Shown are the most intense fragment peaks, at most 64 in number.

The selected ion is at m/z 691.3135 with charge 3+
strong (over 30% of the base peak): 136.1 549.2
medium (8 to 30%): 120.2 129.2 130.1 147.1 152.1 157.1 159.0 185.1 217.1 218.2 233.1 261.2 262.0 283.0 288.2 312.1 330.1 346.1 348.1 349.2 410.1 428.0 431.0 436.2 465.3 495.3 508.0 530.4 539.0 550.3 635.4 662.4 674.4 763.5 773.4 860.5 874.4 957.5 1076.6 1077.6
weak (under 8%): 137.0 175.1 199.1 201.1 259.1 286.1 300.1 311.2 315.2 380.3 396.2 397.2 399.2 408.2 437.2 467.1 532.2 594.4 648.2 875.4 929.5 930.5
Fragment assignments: 147.1 [y1 +K] | 262.0 [y2 +D] | 349.2 [y3 +S] | 436.2 [y4 +S] | 549.2 [y5 +L] | 662.4 [y6 +I] | 763.5 [y7 +T] | 860.5 [y8 +P] | 431.0 [y8^2] | 185.1 [b2 +SP] | 348.1 [b3 +Y] | 495.3 [b4 +F] | 129.2 [y1-18] | 532.2 [y5-17] | 929.5 [y9-98] | 465.3 [y9-98^2] | 1076.6 [y10-98] | 539.0 [y10-98^2] | 330.1 [b3-18] | 635.4 [b6-18] | 157.1 [a2] | 120.2 [imm(F)] | 136.1 [imm(Y)] | 437.2 [y4 13C] | 550.3 [y5 13C] | 1077.6 [y10-98 13C]
Interpretation: SPYFSASSAFS(ph)PTILSSDK (probable)
Mass error: -0.0 ppm | Explained intensity: 56% | Protein: Kinesin-like protein KIF21A (Kif21a, Q9QXL2) | Protein positions: 514-532

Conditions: The sample comes from Mus musculus. The mass spectrometer used for acquisition was Orbitrap Fusion Lumos. Fragments were measured at unit resolution, so match them within 0.5 m/z.